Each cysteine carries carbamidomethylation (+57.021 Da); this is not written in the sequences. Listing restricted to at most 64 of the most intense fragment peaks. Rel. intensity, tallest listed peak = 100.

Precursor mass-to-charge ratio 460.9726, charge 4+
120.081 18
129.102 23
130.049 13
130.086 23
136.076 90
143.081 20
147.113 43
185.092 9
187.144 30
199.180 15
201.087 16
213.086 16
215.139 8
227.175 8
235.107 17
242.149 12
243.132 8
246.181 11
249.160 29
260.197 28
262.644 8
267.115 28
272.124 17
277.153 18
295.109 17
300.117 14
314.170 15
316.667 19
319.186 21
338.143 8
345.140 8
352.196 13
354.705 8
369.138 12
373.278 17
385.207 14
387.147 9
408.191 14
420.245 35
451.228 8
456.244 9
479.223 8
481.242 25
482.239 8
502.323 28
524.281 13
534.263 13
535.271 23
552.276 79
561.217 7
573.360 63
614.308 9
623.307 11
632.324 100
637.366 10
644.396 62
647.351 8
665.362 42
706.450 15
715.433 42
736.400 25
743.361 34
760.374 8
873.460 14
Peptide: GGETSEMYLIQPDSSVK (prob. 0.99)
Mass error: +2.8 ppm | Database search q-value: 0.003 | Source protein: Fibrinogen beta chain (FGB, P02675) | Protein positions: 248-264 | Precursor neutral mass: 1839.861 Da
Annotation: 129.102 -> y1-H2O, 130.086 -> y1-NH3, 136.076 -> imm(Y), 147.113 -> y1, 246.181 -> y2, 300.117 -> int PDS, 316.667 -> y6^2, 345.140 -> b4, 408.191 -> int MYL, 420.245 -> y4, 535.271 -> y5, 561.217 -> b6, 614.308 -> y6-H2O, 632.324 -> y6, 743.361 -> y7-NH3, 873.460 -> y8

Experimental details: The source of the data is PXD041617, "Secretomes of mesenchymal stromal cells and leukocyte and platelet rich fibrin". The sample originates from Homo sapiens. The sample: material: L-PRF conditioned medium; extract: conditioned medium, 3 kDa ultrafiltration. Digest: trypsin. Mass spectrometer LTQ Orbitrap Elite, fragmentation HCD.